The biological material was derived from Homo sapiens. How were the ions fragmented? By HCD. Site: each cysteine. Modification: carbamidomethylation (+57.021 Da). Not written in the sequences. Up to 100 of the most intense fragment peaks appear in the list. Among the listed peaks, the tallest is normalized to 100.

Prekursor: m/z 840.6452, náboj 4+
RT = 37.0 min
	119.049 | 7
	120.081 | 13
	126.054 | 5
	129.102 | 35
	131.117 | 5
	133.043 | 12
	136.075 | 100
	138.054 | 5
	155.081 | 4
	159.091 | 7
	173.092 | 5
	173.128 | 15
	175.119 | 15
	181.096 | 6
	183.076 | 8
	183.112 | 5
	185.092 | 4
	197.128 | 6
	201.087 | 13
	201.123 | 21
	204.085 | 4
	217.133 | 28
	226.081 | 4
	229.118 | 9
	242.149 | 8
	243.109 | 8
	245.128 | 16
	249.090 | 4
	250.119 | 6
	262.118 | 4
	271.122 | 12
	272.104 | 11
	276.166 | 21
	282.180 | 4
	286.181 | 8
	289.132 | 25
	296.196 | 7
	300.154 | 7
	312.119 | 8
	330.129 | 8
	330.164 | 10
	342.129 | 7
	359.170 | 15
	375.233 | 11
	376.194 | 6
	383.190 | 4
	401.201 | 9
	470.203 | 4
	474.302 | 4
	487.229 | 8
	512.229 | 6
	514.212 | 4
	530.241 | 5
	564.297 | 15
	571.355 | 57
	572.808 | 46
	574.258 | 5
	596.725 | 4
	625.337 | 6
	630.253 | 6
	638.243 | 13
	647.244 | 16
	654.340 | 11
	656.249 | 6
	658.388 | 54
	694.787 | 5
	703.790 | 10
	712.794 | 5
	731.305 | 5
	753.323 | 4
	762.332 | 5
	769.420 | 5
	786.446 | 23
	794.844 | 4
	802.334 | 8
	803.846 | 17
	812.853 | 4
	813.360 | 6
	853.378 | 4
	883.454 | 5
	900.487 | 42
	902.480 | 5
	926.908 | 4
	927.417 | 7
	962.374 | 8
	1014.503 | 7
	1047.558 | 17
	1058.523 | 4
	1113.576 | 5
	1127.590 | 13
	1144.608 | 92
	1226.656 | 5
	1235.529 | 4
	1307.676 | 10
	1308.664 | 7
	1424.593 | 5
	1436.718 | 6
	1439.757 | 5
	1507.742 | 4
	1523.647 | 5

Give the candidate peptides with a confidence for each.
1. CKPEDTACM(+15.99)TTLVTVEAEYPFNQSPVVTR (prob. 0.98)

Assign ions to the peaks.
120.081 is immonium F, 133.043 is a1, 136.075 is immonium Y, 155.081 is internal TA-H2O, 173.092 is internal TA, 173.128 is internal VT-CO, 175.119 is y1, 183.076 is internal EA-H2O, 183.112 is internal VT-H2O, 185.092 is internal SP, 197.128 is internal PV, 201.087 is internal EA, 201.123 is internal VT, 217.133 is internal PF-CO, 229.118 is internal VE, 243.109 is internal NQ, 245.128 is internal PF, 249.090 is internal M(+15.99)T, 262.118 is internal FN, 271.122 is b2-H2O, 272.104 is b2-NH3, 276.166 is y2, 286.181 is y5²⁺, 289.132 is b2, 296.196 is internal PVV, 300.154 is internal VEA, 312.119 is internal EAE-H2O, 330.129 is internal EAE, 330.164 is internal TVE, 342.129 is internal PED, 359.170 is internal PFN, 375.233 is y3, 401.201 is internal TVEA, 474.302 is y4, 487.229 is internal PFNQ, 514.212 is internal PEDTA, 564.297 is y10-NH3²⁺, 571.355 is y5, 572.808 is y10²⁺, 574.258 is internal PFNQS, 596.725 is b10-H2O²⁺, 630.253 is b5, 647.244 is b11-H2O²⁺, 654.340 is y11²⁺, 656.249 is b11²⁺, 658.388 is y6, 703.790 is b12-H2O²⁺, 712.794 is b12²⁺, 731.305 is b6, 753.323 is b13-H2O²⁺, 762.332 is b13²⁺, 769.420 is y7-NH3, 786.446 is y7, 802.334 is b7, 803.846 is b14-H2O²⁺, 812.853 is b14²⁺, 813.360 is b14²⁺+i, 853.378 is b15-H2O²⁺, 883.454 is y8-NH3, 900.487 is y8, 926.908 is b16²⁺, 927.417 is b16²⁺+i, 962.374 is b8, 1047.558 is y9, 1127.590 is y10-NH3, 1144.608 is y10, 1307.676 is y11, 1424.593 is b12, 1436.718 is y12, 1507.742 is y13, 1523.647 is b13

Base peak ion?
The signal at m/z 136.075 corresponds to immonium Y, namely the immonium ion of tyrosine.

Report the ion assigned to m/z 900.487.
The identity of the m/z 900.487 peak is y8: the last 8 residues (NQSPVVTR), charge 1+.

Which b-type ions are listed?
b2, b5, b6, b7, b8, b11, b12, b13, b14 and b16.

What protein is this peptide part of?
Secreted Ly-6/uPAR-related protein 1 (SLURP1, P55000), residues 43 to 71.